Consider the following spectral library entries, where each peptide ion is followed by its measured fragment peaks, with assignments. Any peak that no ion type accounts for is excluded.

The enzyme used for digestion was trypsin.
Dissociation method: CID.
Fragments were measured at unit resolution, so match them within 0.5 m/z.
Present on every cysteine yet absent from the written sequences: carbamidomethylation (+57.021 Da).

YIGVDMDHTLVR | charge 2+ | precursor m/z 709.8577
249.18 13 a2
277.27 6 b2
334.25 7 b3
387.33 4 y3
405.23 5 a4
488.22 16 y4
493.87 13 y8^2+
543.35 10 y9^2+
548.19 4 b5
562.95 18 y10-H2O^2+
571.90 100 y10^2+
625.37 24 y5
626.43 4 y5 iso1
628.49 22 y11^2+
740.44 17 y6
741.50 5 y6 iso1
871.46 24 y7
872.46 10 y7 iso1
931.49 6 b8
968.45 5 y8-H2O
986.48 44 y8
987.46 20 y8 iso1
1032.45 4 b9
1124.57 4 y10-H2O
1142.57 39 y10
1143.57 19 y10 iso1
1244.65 4 b11
1245.66 3 b11 iso1
Match probability: 0.99

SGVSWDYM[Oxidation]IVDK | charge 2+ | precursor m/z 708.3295
262.18 9 y2
313.22 5 b4-H2O
331.26 7 b4
361.25 10 y3
474.31 11 y4
489.25 6 a5
499.30 13 b5-H2O
543.33 12 y8^2+
621.41 16 y5
632.28 7 b6
784.48 36 y6
785.47 7 y6 iso1
795.48 5 b7
899.40 100 y7
900.40 27 y7 iso1
942.40 5 b8
1055.41 11 b9
1085.47 53 y8
1086.50 20 y8 iso1
1136.54 5 b10-H2O
1154.55 14 b10
1172.51 72 y9
1173.54 31 y9 iso1
Match probability: 0.99